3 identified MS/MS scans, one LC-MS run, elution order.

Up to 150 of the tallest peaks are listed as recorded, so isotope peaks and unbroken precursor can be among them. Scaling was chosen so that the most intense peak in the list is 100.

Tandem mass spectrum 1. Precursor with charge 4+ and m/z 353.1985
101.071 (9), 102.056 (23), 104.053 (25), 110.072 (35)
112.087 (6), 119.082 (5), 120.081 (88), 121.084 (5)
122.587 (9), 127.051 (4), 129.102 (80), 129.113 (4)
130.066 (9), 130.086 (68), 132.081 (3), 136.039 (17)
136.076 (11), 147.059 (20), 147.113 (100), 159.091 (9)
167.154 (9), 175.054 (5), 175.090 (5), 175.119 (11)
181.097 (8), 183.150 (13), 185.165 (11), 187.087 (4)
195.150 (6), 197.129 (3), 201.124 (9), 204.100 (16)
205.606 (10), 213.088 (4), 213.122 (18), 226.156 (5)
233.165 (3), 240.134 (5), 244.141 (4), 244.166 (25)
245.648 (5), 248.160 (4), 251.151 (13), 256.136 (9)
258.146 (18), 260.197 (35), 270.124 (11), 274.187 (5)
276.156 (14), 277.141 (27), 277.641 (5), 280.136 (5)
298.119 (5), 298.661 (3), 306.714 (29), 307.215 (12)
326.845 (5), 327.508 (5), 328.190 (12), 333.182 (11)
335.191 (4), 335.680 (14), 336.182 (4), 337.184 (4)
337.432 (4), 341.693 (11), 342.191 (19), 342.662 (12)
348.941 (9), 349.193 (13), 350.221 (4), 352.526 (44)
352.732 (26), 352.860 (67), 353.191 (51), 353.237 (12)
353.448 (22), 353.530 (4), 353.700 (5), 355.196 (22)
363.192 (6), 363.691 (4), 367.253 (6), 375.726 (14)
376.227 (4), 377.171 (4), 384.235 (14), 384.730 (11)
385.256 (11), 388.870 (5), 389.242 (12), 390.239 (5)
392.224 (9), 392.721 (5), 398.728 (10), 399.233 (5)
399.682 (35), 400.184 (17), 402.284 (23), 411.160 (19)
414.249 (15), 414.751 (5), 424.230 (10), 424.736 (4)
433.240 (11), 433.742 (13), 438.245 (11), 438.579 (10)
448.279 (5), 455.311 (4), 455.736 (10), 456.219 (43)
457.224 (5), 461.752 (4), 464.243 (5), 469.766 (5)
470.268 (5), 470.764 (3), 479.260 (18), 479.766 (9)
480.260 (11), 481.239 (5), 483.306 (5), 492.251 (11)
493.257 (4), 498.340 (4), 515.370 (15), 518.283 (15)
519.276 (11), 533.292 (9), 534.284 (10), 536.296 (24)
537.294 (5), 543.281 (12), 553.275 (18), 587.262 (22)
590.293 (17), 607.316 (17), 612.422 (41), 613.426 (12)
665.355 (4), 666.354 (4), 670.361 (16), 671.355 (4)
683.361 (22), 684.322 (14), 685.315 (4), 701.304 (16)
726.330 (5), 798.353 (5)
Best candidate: PSRPDMNPIRVK
Conf.: very high, 99%
Other possibilities: none close
Matched peaks: imm(M) 104.053; imm(R-NH3) 112.087; y1-H2O 129.102; imm(R) 129.113; y1-NH3 130.086; y1 147.113; b5(2+) 277.141; b5(2+) isotope 277.641; y5(2+) 306.714; y5(2+) isotope 307.215; b6(2+) 342.662; parent-NH3(4+) 348.941; parent-NH3(4+) isotope 349.193; y3-NH3 385.256; b10(3+) 388.870; b7(2+) 399.682; b7(2+) isotope 400.184; y3 402.284; b4 438.245; internal SRPD 456.219; internal SRPD isotope 457.224; y4-NH3 498.340; y4 515.370; b5 553.275; y5 612.422; y5 isotope 613.426; b6 684.322; b7 798.353

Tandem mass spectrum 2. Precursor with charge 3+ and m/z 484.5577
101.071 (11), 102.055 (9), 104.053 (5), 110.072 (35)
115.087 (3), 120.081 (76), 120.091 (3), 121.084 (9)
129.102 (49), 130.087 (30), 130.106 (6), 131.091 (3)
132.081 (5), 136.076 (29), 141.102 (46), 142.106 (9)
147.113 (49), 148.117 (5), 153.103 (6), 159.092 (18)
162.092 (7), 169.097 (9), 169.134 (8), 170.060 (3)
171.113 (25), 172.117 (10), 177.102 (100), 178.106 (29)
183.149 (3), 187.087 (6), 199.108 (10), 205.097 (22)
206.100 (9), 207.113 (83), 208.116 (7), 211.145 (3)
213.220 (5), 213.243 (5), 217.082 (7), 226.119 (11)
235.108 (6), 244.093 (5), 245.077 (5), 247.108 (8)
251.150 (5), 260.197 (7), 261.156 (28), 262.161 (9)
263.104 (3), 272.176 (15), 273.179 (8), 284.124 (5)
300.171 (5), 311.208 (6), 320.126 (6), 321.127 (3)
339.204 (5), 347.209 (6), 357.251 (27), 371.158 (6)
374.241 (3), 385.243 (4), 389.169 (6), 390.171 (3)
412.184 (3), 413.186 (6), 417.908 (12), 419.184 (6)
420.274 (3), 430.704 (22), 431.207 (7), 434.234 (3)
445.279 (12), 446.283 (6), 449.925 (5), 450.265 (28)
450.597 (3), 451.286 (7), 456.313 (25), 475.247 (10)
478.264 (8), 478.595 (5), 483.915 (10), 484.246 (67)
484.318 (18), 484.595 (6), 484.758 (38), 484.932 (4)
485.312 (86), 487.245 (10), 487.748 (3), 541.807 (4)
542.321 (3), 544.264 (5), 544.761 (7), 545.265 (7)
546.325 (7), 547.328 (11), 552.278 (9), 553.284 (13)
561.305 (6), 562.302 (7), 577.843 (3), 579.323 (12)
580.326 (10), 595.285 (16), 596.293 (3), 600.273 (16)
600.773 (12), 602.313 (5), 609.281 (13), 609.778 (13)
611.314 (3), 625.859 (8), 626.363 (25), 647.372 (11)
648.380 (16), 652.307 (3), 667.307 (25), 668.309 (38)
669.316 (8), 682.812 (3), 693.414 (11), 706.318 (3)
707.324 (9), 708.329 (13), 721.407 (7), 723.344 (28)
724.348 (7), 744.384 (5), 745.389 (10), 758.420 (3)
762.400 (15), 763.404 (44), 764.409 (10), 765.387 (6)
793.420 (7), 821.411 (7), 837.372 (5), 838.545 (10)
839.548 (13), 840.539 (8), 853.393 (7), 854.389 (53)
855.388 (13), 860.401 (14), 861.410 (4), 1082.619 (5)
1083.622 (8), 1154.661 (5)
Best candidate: SFEDIHQYREQ
Conf.: high, 90%
Other possibilities: none close
Matched peaks: imm(Q) 101.071; imm(E) 102.055; imm(H) 110.072; imm(F) 120.081; imm(F) isotope 121.084; imm(Y) 136.076; a2 207.113; a2 isotope 208.116; b2 235.108; y6(2+) 430.704; y6(2+) isotope 431.207; y7(2+) 487.245; y7(2+) isotope 487.748; y8(2+) 544.761; y8(2+) isotope 545.265; y4 595.285; y4 isotope 596.293; y9-H2O(2+) 600.273; y9-H2O(2+) isotope 600.773; y9(2+) 609.281; y9(2+) isotope 609.778; y10(2+) 682.812; y5-NH3 706.318; y5 723.344; y5 isotope 724.348; y6 860.401; y6 isotope 861.410

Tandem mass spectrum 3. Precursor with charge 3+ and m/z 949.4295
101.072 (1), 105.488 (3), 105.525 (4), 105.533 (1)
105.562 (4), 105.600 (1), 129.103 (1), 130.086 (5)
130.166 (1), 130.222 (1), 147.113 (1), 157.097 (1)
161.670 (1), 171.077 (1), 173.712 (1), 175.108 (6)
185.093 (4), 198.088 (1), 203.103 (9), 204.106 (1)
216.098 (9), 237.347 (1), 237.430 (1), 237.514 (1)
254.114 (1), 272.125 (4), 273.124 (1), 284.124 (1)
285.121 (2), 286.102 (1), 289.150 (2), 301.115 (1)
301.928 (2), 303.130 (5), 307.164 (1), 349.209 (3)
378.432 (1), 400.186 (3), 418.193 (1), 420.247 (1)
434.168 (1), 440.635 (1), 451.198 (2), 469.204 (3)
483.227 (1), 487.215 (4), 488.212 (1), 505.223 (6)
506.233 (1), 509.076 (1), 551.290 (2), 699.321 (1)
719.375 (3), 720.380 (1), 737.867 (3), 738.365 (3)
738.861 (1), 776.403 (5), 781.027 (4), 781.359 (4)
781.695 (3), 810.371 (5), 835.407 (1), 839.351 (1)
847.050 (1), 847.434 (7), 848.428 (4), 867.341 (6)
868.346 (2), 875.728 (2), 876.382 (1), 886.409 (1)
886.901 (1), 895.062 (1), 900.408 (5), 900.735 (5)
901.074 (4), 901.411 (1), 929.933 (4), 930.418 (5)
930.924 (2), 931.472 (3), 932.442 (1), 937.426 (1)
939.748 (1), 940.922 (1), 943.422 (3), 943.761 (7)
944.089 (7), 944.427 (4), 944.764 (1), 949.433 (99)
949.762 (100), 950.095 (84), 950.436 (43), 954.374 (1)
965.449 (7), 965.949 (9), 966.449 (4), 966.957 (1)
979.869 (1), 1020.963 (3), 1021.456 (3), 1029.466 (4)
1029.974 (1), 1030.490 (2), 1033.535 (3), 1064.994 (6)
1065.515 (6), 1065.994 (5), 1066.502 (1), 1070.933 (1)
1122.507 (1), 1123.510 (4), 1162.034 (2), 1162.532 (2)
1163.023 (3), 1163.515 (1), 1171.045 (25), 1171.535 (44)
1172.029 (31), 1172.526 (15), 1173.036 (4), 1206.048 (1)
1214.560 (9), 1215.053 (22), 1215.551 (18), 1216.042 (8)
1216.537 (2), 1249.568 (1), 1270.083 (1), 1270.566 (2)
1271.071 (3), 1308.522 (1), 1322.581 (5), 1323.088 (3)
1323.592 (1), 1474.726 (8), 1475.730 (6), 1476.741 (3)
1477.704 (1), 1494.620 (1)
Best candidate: TTSQSPDAQASCGHPQTDSVAGPAMATTK via the M+1 peak
Conf.: very high, 99%
Other possibilities: none close
Matched peaks: imm(Q) 101.072; y1-H2O 129.103; y1-NH3 130.086; y1 147.113; y3(2+) 175.108; b2-H2O 185.093; internal SQ-H2O 198.088; b2 203.103; b2 isotope 204.106; internal SQ 216.098; b3-H2O 272.125; internal PDA 284.124; internal SQS-H2O 285.121; internal SQS 303.130; y3 349.209; b4-H2O 400.186; b4 418.193; y4 420.247; b5-H2O 487.215; b5 505.223; y5 551.290; y7 719.375; y7 isotope 720.380; y15(2+) 737.867; y15(2+) isotope 738.365; y15(2+) 2nd isotope 738.861; y8 776.403; y9 847.434; y18(2+) 886.409; y19(2+) 929.933; parent-NH3(3+) 943.422; parent-NH3(3+) isotope 943.761; parent-NH3(3+) 2nd isotope 944.089; parent-NH3(3+) 3rd isotope 944.427; y20(2+) 965.449; y20(2+) isotope 965.949; y20(2+) 2nd isotope 966.449; y20(2+) 3rd isotope 966.957; y21-NH3(2+) 1020.963; y21-NH3(2+) isotope 1021.456; y21(2+) 1029.466; y21(2+) isotope 1029.974; y11 1033.535; y22(2+) 1064.994; y23(2+) 1122.507; y24-H2O(2+) 1162.034; y24-H2O(2+) isotope 1162.532; y24(2+) 1171.045; y25-NH3(2+) 1206.048; y25(2+) 1214.560; y25(2+) isotope 1215.053; y25(2+) 2nd isotope 1215.551; y25(2+) 3rd isotope 1216.042; y26-NH3(2+) 1270.083; y15 1474.726; y15 isotope 1475.730; y15 2nd isotope 1476.741

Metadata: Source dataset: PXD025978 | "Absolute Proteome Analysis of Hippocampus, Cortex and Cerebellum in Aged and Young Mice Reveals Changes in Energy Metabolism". Taxonomy: Mus musculus. Sample details: strain: C57BL/10J; extract: SDS lysate, MED FASP LysC and trypsin digest. Cleavage enzyme: trypsin. Instrument = Q Exactive HF; fragmentation = HCD.